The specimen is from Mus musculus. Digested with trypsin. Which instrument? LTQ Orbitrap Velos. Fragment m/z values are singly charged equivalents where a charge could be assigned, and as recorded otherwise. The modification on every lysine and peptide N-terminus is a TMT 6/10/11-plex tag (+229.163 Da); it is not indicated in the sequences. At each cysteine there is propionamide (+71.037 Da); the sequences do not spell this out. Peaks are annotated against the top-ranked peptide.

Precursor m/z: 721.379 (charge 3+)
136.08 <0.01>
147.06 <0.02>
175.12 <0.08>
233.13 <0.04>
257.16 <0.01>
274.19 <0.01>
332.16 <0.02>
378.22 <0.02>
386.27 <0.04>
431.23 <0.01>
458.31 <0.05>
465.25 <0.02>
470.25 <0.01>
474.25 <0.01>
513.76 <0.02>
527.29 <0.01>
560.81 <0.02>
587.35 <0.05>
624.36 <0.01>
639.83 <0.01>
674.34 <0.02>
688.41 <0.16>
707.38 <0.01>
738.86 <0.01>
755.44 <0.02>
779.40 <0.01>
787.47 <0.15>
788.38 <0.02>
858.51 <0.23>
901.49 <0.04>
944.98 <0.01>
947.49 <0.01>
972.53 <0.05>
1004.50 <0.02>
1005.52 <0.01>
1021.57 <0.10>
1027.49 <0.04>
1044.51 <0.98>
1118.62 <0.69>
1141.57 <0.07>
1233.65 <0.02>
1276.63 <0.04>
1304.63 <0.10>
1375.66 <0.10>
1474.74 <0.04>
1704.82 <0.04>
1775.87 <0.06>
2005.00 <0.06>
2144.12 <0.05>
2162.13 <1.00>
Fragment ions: 175.12: y1; 274.19: y2; 458.31: y4; 587.35: y5; 688.41: y6; 787.47: y7; 858.51: y8; 1021.57: y9; 1118.62: y10; 1233.65: y11; 386.27: b1; 755.44: b5; 378.22: b5 2+; 465.25: b6 2+; 1044.51: b7; 1141.57: b8; 1304.63: b9; 1375.66: b10; 1474.74: b11; 1704.82: b13; 1775.87: b14; 944.98: b15 2+; 257.16: y2-NH3; 1027.49: b7-NH3; 513.76: b7-H2O 2+; 1276.63: a9; 2162.13: precursor; 332.16: int. PYA; 431.23: int. PYAV; 136.08: immonium Y
Candidate sequences:
1. RPSANCDPYAVTEAIVR (0.99)
PTMs: only the fixed ones; Chemical formula: C90[13C]4H153N26[15N]O29S; Theoretical neutral mass: 2161.1153 Da; Intensity explained: 90%; Cleavages seen: 13 of 16; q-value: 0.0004; Measured neutral mass: 2161.115 Da; Stretches of unproven order: P2-N5